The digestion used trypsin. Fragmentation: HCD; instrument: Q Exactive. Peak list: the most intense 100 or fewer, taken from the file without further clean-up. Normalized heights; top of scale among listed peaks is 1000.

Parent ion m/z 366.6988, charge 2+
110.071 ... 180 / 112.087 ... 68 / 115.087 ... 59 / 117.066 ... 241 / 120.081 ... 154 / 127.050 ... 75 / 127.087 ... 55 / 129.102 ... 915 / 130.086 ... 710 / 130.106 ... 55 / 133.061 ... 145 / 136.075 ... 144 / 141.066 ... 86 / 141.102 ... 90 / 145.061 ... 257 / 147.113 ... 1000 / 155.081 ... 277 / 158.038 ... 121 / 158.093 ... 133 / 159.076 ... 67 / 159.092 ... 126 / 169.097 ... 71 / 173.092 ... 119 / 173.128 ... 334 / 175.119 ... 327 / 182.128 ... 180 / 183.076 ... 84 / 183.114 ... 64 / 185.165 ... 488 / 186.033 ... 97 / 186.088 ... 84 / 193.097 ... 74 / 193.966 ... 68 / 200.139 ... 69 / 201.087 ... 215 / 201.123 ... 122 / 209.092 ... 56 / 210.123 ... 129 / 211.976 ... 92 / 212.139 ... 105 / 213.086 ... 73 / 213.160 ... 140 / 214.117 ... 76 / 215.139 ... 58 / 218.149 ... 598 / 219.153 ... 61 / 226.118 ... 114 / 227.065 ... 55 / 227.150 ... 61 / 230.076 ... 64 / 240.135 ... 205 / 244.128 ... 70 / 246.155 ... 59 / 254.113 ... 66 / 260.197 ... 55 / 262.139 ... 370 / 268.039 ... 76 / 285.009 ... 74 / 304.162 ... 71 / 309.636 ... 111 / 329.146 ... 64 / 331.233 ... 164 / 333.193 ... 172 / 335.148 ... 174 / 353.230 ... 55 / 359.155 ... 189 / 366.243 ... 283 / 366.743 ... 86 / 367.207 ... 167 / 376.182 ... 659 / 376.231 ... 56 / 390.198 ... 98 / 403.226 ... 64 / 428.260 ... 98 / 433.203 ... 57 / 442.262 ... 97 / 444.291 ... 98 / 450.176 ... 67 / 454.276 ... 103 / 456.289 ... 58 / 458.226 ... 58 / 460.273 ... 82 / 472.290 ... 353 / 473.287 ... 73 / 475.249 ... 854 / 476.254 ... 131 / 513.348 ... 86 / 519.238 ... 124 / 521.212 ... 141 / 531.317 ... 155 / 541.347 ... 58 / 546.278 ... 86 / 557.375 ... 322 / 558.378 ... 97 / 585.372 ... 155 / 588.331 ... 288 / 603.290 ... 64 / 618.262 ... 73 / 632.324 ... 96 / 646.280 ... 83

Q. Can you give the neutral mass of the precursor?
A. The expression (m/z − 1.00728) × 2 evaluates to 731.383 Da.

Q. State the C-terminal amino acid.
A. Lysine (K)

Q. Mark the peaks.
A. 147.113 -> y1+ +K, 262.139 -> y2+ +D, 376.182 -> y3+ +N, 475.249 -> y4+ +V, 588.331 -> y5+ +L, 145.061 -> b2+ +GS, 129.102 -> y1-H2O+, 130.086 -> y1-NH3+, 244.128 -> y2-H2O+, 359.155 -> y3-NH3+, 458.226 -> y4-NH3+, 127.050 -> b2-H2O+, 240.135 -> b3-H2O+, 117.066 -> a2+, 329.146 -> internal VND, 130.106 -> y1-H2O+ isotope, 476.254 -> y4+ isotope

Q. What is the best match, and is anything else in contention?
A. GSLVNDK
Confidence in the match: 95%
Next best: none found

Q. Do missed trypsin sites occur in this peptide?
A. No.

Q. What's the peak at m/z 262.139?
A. The annotation at m/z 262.139 is y2+, which stands for the last 2 residues (DK), charge 1+.

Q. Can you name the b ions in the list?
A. b2.